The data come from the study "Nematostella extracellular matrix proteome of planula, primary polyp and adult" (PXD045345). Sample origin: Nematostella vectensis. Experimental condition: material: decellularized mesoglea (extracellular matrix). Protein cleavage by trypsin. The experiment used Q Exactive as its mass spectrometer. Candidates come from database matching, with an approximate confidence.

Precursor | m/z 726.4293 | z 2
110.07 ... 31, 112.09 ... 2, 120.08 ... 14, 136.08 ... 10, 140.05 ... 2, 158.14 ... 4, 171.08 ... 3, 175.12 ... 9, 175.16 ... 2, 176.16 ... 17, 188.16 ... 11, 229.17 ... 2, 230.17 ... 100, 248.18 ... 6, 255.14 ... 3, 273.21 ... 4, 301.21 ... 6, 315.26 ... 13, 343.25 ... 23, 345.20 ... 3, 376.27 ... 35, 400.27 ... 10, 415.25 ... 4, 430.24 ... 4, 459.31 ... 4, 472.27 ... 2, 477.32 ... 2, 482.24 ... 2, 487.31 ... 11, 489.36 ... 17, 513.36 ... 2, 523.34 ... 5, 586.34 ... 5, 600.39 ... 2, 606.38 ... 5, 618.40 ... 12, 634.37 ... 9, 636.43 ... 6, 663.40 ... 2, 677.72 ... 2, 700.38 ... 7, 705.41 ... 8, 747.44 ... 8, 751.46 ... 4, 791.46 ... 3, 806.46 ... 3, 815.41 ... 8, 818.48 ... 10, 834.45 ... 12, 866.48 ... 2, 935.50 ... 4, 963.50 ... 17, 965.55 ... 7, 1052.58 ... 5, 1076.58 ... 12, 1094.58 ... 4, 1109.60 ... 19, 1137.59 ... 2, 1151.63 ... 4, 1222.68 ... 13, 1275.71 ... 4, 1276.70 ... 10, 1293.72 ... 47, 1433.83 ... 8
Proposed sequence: [+229.1629]-LGSFAEELK[+229.1629] (0.99)
Formula: C61[13C]8H112N12[15N]2O19 | Precursor error: +0.2 ppm | Intensity explained: 57% | Bond coverage: 8 of 8 | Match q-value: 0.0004 | Order not shown by the fragments: none
Fragment ions: 120.08 is imm F | 230.17 is tag ion | 315.26 is a1 | 343.25 is b1 | 376.27 is y1 | 400.27 is b2 | 459.31 is a3 | 487.31 is b3 | 489.36 is y2 | 600.39 is y3-H2O | 606.38 is a4 | 618.40 is y3 | 634.37 is b4 | 705.41 is b5 | 747.44 is y4 | 806.46 is a6 | 818.48 is y5 | 834.45 is b6 | 935.50 is a7 | 963.50 is b7 | 965.55 is y6 | 1052.58 is y7 | 1076.58 is b8 | 1109.60 is y8